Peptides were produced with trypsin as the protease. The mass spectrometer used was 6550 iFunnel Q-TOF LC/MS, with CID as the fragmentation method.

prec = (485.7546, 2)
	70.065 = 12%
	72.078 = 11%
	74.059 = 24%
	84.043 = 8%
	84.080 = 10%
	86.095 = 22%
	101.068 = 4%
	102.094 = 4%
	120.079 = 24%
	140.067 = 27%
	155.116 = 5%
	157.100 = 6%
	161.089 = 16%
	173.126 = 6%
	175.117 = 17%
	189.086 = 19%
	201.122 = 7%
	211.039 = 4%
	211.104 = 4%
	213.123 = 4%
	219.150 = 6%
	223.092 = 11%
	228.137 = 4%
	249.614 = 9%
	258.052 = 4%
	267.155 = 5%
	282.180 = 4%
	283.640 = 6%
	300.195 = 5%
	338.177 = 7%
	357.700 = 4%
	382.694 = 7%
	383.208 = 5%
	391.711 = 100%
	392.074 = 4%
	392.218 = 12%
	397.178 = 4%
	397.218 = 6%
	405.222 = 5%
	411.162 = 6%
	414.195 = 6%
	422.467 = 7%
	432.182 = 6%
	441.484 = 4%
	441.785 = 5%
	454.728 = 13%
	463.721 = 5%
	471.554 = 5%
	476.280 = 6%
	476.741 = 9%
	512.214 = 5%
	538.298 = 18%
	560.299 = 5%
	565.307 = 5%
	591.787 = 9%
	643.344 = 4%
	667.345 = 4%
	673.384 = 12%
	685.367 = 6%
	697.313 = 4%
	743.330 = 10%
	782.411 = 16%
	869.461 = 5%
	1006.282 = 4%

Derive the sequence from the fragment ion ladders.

Neutral mass 969.495 Da (precursor m/z 485.7546, 2+).

With water plus a proton (19.018) as the starting point, the y ladder from the C-terminus reads:
y1 175.117: +156.099 = R
y2 338.177: +163.060 = Y
y4 538.298: +200.121 = possibly L/I + S, or T + V (order not shown)
y5 685.367: +147.069 = F
y6 782.411: +97.044 = P
y7 869.461: +87.050 = S
Going from the last y ion to the whole peptide (MH+): 101.04 = T

Partial sequence: TSPF<gap 200.121>YR.

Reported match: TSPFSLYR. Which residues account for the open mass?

SL accounts for the 200.121 gap (calc. 200.116).
Whole peptide: calculated 969.492 Da, measured 969.495.

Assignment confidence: 0.99
Matched peaks:
70.07 Imm-P
74.06 a1
86.10 Imm-L/I
120.08 Imm-F
161.09 a2
173.13 internal-SL-CO
175.12 y1
189.09 b2
201.12 internal-SL
338.18 y2
391.71 y6 2+
476.74 parent-H2O 2+
538.30 y4
667.35 y5-H2O
685.37 y5
782.41 y6
869.46 y7